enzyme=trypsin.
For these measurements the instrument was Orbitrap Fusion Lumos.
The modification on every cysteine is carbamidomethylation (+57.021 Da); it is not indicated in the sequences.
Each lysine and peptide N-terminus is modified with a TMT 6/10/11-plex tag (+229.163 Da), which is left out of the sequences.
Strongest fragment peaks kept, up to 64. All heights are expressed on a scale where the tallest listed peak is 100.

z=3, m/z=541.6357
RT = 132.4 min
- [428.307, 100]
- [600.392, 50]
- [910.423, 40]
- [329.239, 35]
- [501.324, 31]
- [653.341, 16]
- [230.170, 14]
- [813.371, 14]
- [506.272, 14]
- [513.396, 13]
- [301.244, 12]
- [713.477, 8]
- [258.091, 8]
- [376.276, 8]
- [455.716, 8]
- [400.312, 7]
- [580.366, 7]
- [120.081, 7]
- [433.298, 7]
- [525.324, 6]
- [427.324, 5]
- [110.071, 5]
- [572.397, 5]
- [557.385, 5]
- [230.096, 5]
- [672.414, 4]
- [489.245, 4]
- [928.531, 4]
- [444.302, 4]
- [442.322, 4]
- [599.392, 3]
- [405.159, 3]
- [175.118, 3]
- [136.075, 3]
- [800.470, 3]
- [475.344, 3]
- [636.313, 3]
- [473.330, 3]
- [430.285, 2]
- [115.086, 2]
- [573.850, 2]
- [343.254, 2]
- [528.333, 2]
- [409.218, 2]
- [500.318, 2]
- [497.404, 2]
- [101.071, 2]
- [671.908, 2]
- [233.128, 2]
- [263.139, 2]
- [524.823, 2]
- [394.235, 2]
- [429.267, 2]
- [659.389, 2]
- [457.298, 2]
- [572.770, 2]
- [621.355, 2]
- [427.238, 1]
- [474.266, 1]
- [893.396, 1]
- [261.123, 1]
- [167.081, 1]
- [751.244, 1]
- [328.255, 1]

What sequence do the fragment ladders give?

The neutral mass of the precursor (m/z 541.6357, 3+) is 1621.885 Da.

y ladder, starting at 19.018 for water plus a proton, read from the C-terminus:
y1 175.118: +156.100 = R
y3 409.218: +234.100 = a gap (could be A + Y, or F + S, or H + P, in either order)
y4 506.272: +97.054 = P
y5 653.341: +147.069 = F
y6 813.371: +160.030 = C(+57.02)
y7 910.423: +97.052 = P
Last y ion to MH+: 712.47 = a stretch of undetermined residues

Series: b; read from: N-terminus; start: a proton (1.007):
b1 329.239: +328.232 = V with the terminal +229.16
b2 430.285: +101.046 = T
b3 501.324: +71.039 = A
b4 600.392: +99.068 = V
b5 713.477: +113.085 = L/I

That gives VTAVLPCFP(234.100 Da)R; these steps do not settle the rest. Each L may be isoleucine.

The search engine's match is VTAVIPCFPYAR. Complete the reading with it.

234.100: YA, 234.100 by calculation
The whole peptide comes to 1621.885 Da, against 1621.885 measured.

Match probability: 99%
Fragment matches: immonium F (120.081), immonium Y (136.075), y1 (175.118), internal PC-28 (230.096), whole tag (230.170), internal PY-28 (233.128), internal PC (258.091), internal PY (261.123), a1 (301.244), b1 (329.239), internal PCF (405.159), y3 (409.218), b2 (430.285), y7(2+) (455.716), a3 (473.330), y4-17 (489.245), b3 (501.324), y4 (506.272), a4 (572.397), b4 (600.392), y5-17 (636.313), y5 (653.341), b5 (713.477), y6 (813.371), y7-17 (893.396), y7 (910.423)